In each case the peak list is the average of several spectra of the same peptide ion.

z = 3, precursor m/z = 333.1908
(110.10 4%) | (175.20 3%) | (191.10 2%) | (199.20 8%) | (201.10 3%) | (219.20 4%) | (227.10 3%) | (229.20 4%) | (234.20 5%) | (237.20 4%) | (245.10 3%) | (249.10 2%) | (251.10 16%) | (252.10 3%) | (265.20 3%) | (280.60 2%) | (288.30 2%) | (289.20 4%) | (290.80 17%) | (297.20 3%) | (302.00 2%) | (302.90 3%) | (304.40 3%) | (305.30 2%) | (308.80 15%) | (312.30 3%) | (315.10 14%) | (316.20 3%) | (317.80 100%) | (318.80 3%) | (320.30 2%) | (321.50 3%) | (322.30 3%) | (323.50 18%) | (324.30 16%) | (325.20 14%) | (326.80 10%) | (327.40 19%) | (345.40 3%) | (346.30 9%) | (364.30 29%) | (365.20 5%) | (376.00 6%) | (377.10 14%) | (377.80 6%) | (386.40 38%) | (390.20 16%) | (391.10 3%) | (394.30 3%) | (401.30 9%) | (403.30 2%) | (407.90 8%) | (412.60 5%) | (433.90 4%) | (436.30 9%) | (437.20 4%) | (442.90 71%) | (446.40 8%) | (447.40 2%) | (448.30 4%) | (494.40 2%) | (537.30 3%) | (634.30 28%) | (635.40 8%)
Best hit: LIHPFTNR, 99%
PTMs: none
Molecular formula: C46H72N14O11
Calculated mass: 996.5505 Da
Share of listed intensity explained: 58%
Cleavages seen: 7 of 7
Source protein: Dolichyl-phosphate-mannose--protein mannosyltransferase 2 (ogm2, Q9C100)
Location: 410-417
Protein's organism: Schizosaccharomyces pombe
Annotation:
- imm(H), 110.10
- y(1), 175.20
- a(2), 199.20
- b(2), 227.10
- y(2), 289.20
- y(5)-18(2+), 308.80
- y(5)(2+), 317.80
- precursor-18(3+), 327.40
- b(3)-18 or b(6)-18(2+), 346.30
- b(3), 364.30
- b(3) isotope, 365.20
- y(6)(2+), 386.40
- y(3), 390.20
- y(3) isotope, 391.10
- y(7)(2+), 442.90
- y(4), 537.30
- y(5), 634.30
- y(5) isotope, 635.40

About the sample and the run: The specimen is from Schizosaccharomyces pombe. Fragmentation mode: CID. Fragment m/z values are accurate only to about 0.5.